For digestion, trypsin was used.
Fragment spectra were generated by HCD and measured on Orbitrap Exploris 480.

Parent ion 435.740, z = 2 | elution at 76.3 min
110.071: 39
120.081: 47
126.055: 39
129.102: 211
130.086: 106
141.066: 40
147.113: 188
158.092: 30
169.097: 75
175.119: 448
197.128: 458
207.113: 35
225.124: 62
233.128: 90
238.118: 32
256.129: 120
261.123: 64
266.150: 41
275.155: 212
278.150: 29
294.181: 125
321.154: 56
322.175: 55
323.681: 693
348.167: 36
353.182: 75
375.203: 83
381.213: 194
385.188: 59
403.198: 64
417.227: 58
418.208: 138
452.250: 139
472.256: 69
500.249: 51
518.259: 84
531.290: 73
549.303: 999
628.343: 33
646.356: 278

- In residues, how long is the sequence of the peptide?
  Its length is 8 residues.

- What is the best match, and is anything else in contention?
  - [-17.0265]-QLPPASFK (prob. 0.99)

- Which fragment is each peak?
  120.081 is imm F, 129.102 is y1-18, 130.086 is y1-17, 147.113 is y1, 169.097 is internal-PA, 197.128 is a2, 207.113 is b2-18, 225.124 is b2, 238.118 is internal-PAS-18, 256.129 is internal-PAS, 266.150 is y5-18^2+, 275.155 is y5^2+, 294.181 is y2, 322.175 is b3, 323.681 is y6^2+, 353.182 is internal-PPAS, 381.213 is y3, 403.198 is internal-PASF, 452.250 is y4, 472.256 is b5-18, 500.249 is internal-PPASF, 531.290 is y5-18, 549.303 is y5, 628.343 is y6-18, 646.356 is y6

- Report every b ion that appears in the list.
  b2 and b3.

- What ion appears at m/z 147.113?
  The identity of the m/z 147.113 peak is y1: the last residue (K), charge 1+.